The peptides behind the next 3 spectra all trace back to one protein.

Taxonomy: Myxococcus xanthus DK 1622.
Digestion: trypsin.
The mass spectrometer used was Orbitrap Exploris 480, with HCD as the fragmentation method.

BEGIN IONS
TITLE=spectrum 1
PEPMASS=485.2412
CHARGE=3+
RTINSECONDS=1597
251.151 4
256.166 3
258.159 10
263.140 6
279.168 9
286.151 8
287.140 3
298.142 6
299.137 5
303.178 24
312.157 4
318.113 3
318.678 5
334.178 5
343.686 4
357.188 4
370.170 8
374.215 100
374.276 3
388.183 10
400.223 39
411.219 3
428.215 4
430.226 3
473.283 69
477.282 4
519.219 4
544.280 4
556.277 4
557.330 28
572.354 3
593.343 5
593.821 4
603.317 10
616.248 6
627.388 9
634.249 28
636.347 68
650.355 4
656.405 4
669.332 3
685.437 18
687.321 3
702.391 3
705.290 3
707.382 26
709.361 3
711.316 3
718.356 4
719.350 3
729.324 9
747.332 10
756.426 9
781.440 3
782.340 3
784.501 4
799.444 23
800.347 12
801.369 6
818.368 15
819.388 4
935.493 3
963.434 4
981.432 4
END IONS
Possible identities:
- TGSAAMDLAYVAAGR (secure, 99%)
Identified fragments:
ion	m/z
internal YV	263.140
y3-NH3	286.151
b4-H2O	299.137
y3	303.178
internal AMD	318.113
y6++	318.678
internal AYV	334.178
y4-NH3	357.188
b5-H2O	370.170
y4	374.215
b5	388.183
y5	473.283
b6	519.219
b7-H2O	616.248
b7	634.249
y6	636.347
y7	707.382
b8-H2O	729.324
b8	747.332
b9-H2O	800.347
b9	818.368
y9	935.493
b10-H2O	963.434
b10	981.432

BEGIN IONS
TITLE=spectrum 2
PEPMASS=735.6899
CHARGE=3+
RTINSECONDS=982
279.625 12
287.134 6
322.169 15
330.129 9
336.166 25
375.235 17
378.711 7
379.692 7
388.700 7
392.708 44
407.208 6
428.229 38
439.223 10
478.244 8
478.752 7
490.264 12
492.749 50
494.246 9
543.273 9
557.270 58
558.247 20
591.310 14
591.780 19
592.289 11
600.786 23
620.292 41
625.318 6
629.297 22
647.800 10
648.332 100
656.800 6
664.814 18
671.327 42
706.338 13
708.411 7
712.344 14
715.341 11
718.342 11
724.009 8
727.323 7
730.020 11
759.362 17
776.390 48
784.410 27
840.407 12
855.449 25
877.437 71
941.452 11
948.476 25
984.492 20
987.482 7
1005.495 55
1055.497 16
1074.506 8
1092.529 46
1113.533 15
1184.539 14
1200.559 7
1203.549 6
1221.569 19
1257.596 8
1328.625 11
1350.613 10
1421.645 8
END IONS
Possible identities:
- HPDHAILAEESGATQGTDSLR (secure, 99%)
Identified fragments:
ion	m/z
b5++	279.625
internal TQG	287.134
internal AEE	330.129
b6++	336.166
y3	375.235
y7-H2O++	379.692
y7++	388.700
b7++	392.708
b8++	428.229
y8++	439.223
y4	490.264
b9++	492.749
y10-H2O++	494.246
b10++	557.270
b5	558.247
y5	591.310
b11-H2O++	591.780
b11++	600.786
b12-H2O++	620.292
b12++	629.297
y6	648.332
b13++	664.814
b6	671.327
b14-H2O++	706.338
b14++	715.341
precursor-NH3+++	730.020
y7-NH3	759.362
y7	776.390
b7	784.410
b8	855.449
y8	877.437
y9	948.476
b9	984.492
y10-H2O	987.482
y10	1005.495
y11	1092.529
b10	1113.533
b11	1200.559
y12	1221.569
b12	1257.596
b13	1328.625
y13	1350.613
y14	1421.645

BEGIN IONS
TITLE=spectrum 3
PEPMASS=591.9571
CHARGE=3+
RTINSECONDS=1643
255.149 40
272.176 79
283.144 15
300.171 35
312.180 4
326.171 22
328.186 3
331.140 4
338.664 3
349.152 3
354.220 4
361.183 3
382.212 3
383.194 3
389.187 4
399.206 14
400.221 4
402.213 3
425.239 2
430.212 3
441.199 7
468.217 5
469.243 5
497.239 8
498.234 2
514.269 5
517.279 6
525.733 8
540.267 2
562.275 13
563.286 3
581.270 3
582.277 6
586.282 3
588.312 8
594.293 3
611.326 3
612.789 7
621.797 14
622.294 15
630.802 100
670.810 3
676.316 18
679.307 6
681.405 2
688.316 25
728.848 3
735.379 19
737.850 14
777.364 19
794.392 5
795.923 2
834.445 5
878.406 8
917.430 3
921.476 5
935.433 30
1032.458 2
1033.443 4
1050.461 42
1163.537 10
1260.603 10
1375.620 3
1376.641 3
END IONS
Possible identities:
- WLVDPLDGTTNYSHR (secure, 99%)
Identified fragments:
ion	m/z
a2	272.176
b2	300.171
y2	312.180
internal DPL	326.171
internal LVD	328.186
y5++	338.664
internal PLDG	383.194
y6++	389.187
y3	399.206
internal LVDP	425.239
internal DPLD	441.199
y8++	468.217
b4	514.269
y9++	525.733
y4	562.275
y10++	582.277
precursor-NH3+++	586.282
b5	611.326
y11-H2O++	621.797
y11-NH3++	622.294
y11++	630.802
y5	676.316
y12-H2O++	679.307
y12++	688.316
y13-H2O++	728.848
y13++	737.850
y6	777.364
y14++	794.392
y7	878.406
y8-H2O	917.430
y8	935.433
y9-H2O	1032.458
y9-NH3	1033.443
y9	1050.461
y10	1163.537
y11	1260.603
y12	1375.620

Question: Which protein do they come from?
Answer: Inositol-1-monophosphatase (suhB, Q1DB15).

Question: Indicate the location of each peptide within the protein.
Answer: HPDHAILAEESGATQGTDSLR (62-82), WLVDPLDGTTNYSHR (83-97), TGSAAMDLAYVAAGR (187-201).

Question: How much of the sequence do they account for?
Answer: Of the 273 residues in the protein, the peptides cover 51, or 19%.